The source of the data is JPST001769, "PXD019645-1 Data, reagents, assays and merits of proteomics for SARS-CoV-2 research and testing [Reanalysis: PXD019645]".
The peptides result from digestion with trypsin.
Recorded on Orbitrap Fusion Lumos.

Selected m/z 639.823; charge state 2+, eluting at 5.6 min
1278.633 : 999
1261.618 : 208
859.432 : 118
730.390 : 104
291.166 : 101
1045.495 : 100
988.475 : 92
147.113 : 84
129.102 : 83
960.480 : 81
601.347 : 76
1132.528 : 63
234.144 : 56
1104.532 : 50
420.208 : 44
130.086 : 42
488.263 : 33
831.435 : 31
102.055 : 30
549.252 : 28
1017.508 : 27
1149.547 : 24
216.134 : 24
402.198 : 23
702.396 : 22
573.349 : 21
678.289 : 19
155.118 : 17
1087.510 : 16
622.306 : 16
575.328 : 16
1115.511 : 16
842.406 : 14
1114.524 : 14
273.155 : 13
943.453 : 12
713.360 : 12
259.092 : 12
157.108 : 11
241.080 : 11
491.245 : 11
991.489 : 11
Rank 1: RMSLIEEEGSK (confident)
Precursor neutral mass: 1277.631 Da
Matched peaks: immonium E = 102.055, y1-H2O = 129.102, y1-NH3 = 130.086, y1 = 147.113, y2-H2O = 216.134, y2 = 234.144, int EE-H2O = 241.080, int EE = 259.092, y3-H2O = 273.155, y3 = 291.166, y4-H2O = 402.198, y4 = 420.208, b4 = 488.263, y5 = 549.252, a5 = 573.349, b5 = 601.347, y6 = 678.289, a6 = 702.396, b6-NH3 = 713.360, b6 = 730.390, a7 = 831.435, b7-NH3 = 842.406, b7 = 859.432, a8 = 960.480, b8 = 988.475, y9 = 991.489, a9 = 1017.508, b9 = 1045.495, y10-H2O = 1104.532, b10-H2O = 1114.524, b10-NH3 = 1115.511, b10 = 1132.528, precursor = 1278.633